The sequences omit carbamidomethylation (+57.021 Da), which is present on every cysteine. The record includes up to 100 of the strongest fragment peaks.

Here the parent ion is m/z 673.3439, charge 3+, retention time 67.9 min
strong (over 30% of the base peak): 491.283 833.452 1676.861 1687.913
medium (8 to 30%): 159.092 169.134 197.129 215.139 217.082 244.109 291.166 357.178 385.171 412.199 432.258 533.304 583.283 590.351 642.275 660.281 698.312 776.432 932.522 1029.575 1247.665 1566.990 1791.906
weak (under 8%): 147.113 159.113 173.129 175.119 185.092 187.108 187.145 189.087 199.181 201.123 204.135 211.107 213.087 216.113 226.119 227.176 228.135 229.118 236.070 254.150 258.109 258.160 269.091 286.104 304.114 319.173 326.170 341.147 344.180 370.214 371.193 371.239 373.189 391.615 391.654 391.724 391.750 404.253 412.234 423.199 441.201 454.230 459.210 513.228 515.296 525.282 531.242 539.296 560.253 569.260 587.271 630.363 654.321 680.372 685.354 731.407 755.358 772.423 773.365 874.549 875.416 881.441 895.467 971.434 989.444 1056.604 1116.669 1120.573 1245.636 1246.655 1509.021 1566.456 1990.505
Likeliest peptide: TDSVQEITDPVGWVSISGK (99%)
Modifications: none
Formula: C88H140N22O32
Theoretical neutral mass: 2017.0004 Da
Error: +4.7 ppm
Explained intensity: 59%
Backbone bonds with an ion: 15 of 18
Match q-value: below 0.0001
Protein match: Membrane protein insertase YidC (yidC, A0A0B7GU02)
Protein positions: 260-278
Observed mass: 2017.010 Da
Assigned peaks: 147.113 -> y1; 204.135 -> y2; 291.166 -> y3; 404.253 -> y4; 491.283 -> y5; 590.351 -> y6; 776.432 -> y7; 833.452 -> y8; 932.522 -> y9; 1029.575 -> y10; 515.296 -> y10^2+; 217.082 -> b2; 304.114 -> b3; 531.242 -> b5; 660.281 -> b6; 773.365 -> b7; 989.444 -> b9; 187.108 -> y2-NH3; 286.104 -> b3-H2O; 385.171 -> b4-H2O; 513.228 -> b5-H2O; 642.275 -> b6-H2O; 755.358 -> b7-H2O; 971.434 -> b9-H2O; 189.087 -> a2; 169.134 -> internal-PV-CO; 173.129 -> internal-SI-CO; 185.092 -> internal-DP-CO; 187.145 -> internal-IT-CO; 197.129 -> internal-PV; 201.123 -> internal-SI; 213.087 -> internal-DP; 215.139 -> internal-IT; 216.113 -> internal-GW-CO; 228.135 -> internal-VQ; 244.109 -> internal-GW; 254.150 -> internal-PVG; 258.109 -> internal-QE; 326.170 -> internal-EIT-H2O; 344.180 -> internal-EIT; 357.178 -> internal-VQE; 371.193 -> internal-QEI; 373.189 -> internal-WVS; 459.210 -> internal-EITD; 539.296 -> internal-PVGWV; 159.092 -> imm W

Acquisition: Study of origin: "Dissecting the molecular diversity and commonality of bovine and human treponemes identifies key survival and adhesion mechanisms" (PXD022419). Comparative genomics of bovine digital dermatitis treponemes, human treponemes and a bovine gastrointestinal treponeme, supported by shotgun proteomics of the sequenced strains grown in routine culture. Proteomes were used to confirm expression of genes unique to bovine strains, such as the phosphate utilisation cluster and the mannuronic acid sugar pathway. Recorded for this sample: organism: Treponema phagedenis; material: cell pellet. Digested with trypsin. Measurements were performed with Q Exactive as the instrument.